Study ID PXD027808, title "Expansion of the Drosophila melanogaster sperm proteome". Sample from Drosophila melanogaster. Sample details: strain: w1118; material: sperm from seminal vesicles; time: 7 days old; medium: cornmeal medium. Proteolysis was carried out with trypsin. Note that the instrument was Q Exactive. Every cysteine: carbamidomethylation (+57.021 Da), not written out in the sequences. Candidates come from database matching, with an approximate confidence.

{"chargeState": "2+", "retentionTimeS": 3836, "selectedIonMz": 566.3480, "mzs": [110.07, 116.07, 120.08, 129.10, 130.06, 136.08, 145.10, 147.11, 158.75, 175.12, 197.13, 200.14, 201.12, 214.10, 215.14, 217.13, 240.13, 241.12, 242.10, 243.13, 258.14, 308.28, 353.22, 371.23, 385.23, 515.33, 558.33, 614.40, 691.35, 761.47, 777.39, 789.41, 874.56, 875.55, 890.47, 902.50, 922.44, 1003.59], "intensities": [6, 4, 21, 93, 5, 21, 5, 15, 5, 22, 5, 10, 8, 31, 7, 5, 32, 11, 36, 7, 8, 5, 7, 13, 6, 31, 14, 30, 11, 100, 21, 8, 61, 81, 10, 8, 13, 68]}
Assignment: KEIFVILNR
Confidence: 99%
Alternatives: n/a
Mods: none | Chemical formula: C53H90N14O13 | Theoretical neutral mass: 1130.6812 Da | Mass error: +0.2 ppm | Explained intensity: 49% | Backbone bonds with an ion: 6 of 8 | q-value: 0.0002 | Measured neutral mass: 1130.681 Da | Residues the ladder does not order: I6-N8
Peak assignments: 761.47 (y6) | 1003.59 (y8) | 874.56 (y7) | 240.13 (b2-H2O) | 515.33 (y4) | 614.40 (y5) | 175.12 (y1) | 120.08 (imm(F)) | 371.23 (b3) | 241.12 (b2-NH3) | 258.14 (b2) | 215.14 (EI-CO internal) | 243.13 (EI internal) | 353.22 (b3-H2O)